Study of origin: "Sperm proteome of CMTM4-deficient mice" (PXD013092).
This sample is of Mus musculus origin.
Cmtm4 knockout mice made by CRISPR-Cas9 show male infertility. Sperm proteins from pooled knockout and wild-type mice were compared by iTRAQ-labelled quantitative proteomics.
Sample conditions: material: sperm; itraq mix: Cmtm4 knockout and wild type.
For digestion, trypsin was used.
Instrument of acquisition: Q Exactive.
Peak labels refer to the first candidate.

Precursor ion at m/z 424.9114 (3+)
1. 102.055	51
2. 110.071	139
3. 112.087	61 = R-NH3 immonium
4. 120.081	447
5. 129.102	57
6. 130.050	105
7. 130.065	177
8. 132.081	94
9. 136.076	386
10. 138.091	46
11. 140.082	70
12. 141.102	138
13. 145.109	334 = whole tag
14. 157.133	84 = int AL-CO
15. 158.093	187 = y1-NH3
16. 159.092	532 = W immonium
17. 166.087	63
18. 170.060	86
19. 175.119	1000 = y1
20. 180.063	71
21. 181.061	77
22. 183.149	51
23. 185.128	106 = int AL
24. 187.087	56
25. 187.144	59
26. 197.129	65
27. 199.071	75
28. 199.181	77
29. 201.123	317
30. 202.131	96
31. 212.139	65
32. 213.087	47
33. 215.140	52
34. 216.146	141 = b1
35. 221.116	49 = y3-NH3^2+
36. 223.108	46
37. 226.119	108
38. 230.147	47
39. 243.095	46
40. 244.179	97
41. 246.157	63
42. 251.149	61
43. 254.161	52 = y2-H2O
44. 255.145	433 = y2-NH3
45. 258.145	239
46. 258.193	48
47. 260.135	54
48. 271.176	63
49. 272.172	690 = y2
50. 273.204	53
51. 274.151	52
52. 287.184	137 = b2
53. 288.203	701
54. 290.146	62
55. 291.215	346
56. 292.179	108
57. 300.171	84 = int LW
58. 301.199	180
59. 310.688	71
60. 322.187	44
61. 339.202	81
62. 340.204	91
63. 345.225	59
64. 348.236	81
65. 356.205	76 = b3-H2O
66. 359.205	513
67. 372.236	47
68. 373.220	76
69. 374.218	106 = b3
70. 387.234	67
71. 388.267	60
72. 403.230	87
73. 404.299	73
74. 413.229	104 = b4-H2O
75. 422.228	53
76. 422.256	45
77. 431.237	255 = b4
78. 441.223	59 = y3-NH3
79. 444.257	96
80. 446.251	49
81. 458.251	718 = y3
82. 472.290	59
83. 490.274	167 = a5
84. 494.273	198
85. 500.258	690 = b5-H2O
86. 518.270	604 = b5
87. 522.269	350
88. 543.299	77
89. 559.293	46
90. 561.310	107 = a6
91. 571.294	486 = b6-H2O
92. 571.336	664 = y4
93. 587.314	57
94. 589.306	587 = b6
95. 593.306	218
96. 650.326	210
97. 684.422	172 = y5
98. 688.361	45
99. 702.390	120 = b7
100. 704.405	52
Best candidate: (+144.10)-AASGSALLWPR
Match confidence: 99%
Calculated mass: 1271.7108 Da
Precursor mass error: +1.2 ppm
Share of listed intensity explained: 52%
Bonds covered: 10 of 10
Protein match: Isoamyl acetate-hydrolyzing esterase 1 homolog (Iah1, Q9DB29)
Taxon: Mus musculus